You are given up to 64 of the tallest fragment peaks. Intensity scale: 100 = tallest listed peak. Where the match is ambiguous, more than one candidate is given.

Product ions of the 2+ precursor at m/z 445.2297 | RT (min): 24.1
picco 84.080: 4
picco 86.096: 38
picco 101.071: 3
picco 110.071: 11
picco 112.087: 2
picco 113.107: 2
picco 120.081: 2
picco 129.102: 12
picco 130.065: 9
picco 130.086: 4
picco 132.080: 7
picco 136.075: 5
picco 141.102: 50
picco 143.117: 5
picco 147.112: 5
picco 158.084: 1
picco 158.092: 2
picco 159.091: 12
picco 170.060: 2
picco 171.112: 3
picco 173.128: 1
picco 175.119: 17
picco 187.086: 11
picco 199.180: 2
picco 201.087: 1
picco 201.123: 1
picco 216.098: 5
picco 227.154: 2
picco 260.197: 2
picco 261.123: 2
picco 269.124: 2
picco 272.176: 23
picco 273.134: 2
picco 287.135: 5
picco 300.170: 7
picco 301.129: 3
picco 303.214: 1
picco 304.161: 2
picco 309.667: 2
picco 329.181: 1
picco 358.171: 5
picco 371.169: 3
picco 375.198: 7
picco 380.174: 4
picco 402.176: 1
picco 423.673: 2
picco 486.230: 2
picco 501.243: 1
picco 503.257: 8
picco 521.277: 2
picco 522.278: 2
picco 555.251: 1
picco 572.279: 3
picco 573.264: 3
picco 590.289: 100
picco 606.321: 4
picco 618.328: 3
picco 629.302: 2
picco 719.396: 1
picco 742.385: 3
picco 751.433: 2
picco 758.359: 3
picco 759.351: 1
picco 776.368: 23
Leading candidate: LWSQAER [near certain, 99%]
Modified residues: none; Molecular formula: C39H60N12O12; Share of listed intensity explained: 60%; Residues whose order the peaks leave open: none
Annotated peaks: y1 at 175.119, y2 at 304.161, y3 at 375.198, y4 at 503.257, y5 at 590.289, y6 at 776.368, b2 at 300.170, y1-NH3 at 158.092, y2-NH3 at 287.135, y3-NH3 at 358.171, y4-NH3 at 486.230, y5-H2O at 572.279, y5-NH3 at 573.264, y6-H2O at 758.359, y6-NH3++ at 380.174, a2 at 272.176, internal-AE at 201.087, internal-SQ at 216.098, internal-WSQ at 402.176, L/I immonium at 86.096, Q immonium at 101.071, R-NH3 immonium at 112.087, W immonium at 159.091

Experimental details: The sample comes from Prevotella intermedia ATCC 25611 = DSM 20706. Sample conditions: strain: ATCC 25611; medium: brain-heart infusion and tryptic soy broth with hemin, vitamin K and cysteine; time: 24 h growth. The proteins had been digested by trypsin. Acquired on Orbitrap Fusion Lumos.